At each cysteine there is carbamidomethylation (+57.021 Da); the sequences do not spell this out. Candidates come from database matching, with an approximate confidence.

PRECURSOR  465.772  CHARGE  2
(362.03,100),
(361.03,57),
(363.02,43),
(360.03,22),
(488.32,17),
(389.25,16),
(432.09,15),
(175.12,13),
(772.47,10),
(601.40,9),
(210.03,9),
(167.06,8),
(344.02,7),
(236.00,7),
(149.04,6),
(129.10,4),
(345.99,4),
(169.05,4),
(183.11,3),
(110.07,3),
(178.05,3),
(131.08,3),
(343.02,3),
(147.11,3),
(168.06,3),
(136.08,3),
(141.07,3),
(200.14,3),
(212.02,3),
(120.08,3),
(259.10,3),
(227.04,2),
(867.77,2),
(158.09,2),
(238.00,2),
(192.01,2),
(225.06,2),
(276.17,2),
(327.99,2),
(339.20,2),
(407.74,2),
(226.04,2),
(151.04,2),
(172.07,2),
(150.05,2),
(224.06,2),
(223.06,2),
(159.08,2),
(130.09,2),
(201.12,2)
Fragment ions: 175.12 y_1; 276.17 y_2; 389.25 y_3; 488.32 y_4; 601.40 y_5; 772.47 y_7; 159.08 b_2; 158.09 y_1-NH3; 141.07 b_2-H2O; 131.08 a_2
Assignment: ASGNLVITR
Match confidence: 99%
Other possibilities: none found
PTMs: none
Explained intensity: 18%
Bond coverage: 6 of 8
Taxon: Homo sapiens
Neutral mass: 929.529 Da
Residues whose order the peaks leave open: A1-S2, G3-N4

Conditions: Organism(s): Homo sapiens. The sample: material: cell lysate immunoprecipitate; genotype: stable Flag-TfR1 expression; treatment: anti-Flag pull-down (bait Flag-TfR1); extract: anti-Flag immunoprecipitation, gel-excised tryptic digest. The peptides result from digestion with trypsin. Instrument and fragmentation method: Q Exactive, HCD.